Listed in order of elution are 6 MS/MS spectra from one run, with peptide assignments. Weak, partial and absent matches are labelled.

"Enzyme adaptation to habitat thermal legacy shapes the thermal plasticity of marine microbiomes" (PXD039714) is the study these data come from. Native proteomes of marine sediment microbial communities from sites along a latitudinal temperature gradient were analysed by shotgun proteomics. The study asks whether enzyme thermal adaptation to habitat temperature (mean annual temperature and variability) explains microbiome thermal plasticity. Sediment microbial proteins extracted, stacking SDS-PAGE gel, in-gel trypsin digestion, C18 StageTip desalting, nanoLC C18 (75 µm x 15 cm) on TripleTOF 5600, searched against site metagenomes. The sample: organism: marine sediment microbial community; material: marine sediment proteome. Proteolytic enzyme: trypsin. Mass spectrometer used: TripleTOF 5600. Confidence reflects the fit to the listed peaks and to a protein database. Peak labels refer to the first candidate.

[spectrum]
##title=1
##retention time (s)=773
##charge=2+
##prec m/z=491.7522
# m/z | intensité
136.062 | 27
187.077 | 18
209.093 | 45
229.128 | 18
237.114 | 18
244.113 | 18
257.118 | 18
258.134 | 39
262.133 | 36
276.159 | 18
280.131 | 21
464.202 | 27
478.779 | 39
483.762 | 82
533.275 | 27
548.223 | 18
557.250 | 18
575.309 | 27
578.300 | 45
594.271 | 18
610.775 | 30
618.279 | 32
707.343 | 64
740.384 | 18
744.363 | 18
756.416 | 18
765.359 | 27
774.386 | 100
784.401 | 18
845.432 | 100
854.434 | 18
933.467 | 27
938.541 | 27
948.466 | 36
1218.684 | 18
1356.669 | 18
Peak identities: 276.159 -> y2, 575.309 -> y5, 774.386 -> y7, 845.432 -> y8, 578.300 -> b6, 707.343 -> b7, 262.133 -> b3-H2O
Ranking: {"HAAQGLEEK": "80%"}

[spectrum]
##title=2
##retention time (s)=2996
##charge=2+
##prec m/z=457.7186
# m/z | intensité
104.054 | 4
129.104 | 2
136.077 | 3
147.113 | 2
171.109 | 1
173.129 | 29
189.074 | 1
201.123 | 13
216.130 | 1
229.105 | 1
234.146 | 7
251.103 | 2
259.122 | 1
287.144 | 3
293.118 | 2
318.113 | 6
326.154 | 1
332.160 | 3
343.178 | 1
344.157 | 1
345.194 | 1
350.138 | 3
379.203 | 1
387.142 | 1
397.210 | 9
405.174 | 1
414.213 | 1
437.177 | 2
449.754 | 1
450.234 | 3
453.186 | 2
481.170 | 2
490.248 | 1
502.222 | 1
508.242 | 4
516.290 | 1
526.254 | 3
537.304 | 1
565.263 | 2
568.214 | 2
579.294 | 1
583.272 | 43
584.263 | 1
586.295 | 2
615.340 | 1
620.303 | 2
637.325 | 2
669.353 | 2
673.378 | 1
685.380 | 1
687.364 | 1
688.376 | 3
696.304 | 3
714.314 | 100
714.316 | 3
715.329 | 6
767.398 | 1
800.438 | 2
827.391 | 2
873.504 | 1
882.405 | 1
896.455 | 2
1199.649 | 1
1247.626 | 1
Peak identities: 147.113 -> y1, 234.146 -> y2, 397.210 -> y3, 526.254 -> y4, 583.272 -> y5, 714.314 -> y6, 827.391 -> y7, 201.123 -> b2, 332.160 -> b3, 129.104 -> y1-H2O, 216.130 -> y2-H2O, 379.203 -> y3-H2O, 508.242 -> y4-H2O, 565.263 -> y5-H2O, 696.304 -> y6-H2O, 173.129 -> a2, 251.103 -> internal YS, 318.113 -> internal MGE, 350.138 -> internal GEY, 104.054 -> imm(M), 136.077 -> imm(Y)
Ranking: {"SLMGEYSK": "98%"}

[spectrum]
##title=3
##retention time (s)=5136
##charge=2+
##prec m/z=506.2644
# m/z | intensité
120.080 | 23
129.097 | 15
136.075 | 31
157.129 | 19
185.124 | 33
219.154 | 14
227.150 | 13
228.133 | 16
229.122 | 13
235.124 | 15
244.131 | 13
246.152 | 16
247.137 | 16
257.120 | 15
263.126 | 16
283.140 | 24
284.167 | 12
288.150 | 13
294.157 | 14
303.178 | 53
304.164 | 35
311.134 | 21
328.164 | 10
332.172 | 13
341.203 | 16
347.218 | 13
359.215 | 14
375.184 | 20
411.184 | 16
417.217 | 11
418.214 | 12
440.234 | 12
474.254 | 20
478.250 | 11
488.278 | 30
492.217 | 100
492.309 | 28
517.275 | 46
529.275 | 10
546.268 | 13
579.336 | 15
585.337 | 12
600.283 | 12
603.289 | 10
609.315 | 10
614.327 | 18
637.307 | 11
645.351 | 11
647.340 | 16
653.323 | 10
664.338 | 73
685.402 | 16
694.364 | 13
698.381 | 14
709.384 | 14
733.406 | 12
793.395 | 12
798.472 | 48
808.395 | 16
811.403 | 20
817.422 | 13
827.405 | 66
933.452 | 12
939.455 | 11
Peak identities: none
Ranking: not identified

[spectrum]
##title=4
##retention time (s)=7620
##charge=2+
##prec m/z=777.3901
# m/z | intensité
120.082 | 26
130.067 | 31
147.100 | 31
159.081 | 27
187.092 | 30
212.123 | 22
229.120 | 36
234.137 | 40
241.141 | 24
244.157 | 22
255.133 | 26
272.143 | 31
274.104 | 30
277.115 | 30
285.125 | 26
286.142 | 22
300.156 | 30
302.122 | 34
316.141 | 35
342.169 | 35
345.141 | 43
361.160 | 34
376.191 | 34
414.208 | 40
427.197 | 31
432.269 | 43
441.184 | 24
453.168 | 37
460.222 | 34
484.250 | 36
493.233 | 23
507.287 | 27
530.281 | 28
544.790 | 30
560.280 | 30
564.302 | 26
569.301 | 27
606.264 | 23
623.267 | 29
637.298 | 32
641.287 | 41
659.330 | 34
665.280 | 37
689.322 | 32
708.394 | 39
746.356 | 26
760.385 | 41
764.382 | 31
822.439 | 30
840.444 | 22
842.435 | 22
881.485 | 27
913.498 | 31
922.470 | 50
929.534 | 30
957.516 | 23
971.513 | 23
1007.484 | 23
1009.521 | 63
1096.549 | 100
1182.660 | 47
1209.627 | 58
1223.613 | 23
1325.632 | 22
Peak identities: 708.394 -> y6, 1009.521 -> y9, 1096.549 -> y10, 1209.627 -> y11, 345.141 -> b4, 120.082 -> imm(F)
Ranking: {"ASGELSSDVFEVVSK": "85%"}

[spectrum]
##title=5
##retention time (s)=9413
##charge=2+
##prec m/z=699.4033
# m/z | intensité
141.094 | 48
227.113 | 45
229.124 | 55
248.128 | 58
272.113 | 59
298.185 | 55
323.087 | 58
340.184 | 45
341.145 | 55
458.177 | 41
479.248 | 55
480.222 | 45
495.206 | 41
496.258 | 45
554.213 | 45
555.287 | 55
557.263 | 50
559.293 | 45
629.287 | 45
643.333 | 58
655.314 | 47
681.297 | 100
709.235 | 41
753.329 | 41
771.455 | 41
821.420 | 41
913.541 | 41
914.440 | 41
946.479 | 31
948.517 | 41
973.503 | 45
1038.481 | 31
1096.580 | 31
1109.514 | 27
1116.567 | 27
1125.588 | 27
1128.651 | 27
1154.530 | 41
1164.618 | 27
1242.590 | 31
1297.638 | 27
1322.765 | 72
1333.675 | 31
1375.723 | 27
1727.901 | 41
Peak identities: none
Ranking: no reliable match

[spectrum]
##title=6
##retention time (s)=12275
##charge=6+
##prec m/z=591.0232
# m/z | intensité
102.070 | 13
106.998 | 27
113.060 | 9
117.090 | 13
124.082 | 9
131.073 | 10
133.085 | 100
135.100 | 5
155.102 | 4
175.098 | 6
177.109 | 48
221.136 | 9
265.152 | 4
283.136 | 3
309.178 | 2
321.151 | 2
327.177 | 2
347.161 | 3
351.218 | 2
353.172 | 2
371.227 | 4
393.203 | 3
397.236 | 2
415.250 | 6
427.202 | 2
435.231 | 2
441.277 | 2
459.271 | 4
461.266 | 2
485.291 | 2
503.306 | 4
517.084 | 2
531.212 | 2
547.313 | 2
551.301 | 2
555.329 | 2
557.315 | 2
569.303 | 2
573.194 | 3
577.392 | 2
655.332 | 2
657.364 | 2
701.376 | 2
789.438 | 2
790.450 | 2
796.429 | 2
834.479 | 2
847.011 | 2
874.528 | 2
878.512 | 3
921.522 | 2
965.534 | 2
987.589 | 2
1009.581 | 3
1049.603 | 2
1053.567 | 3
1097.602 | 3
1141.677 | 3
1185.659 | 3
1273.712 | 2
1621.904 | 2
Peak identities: none
Ranking: no reliable match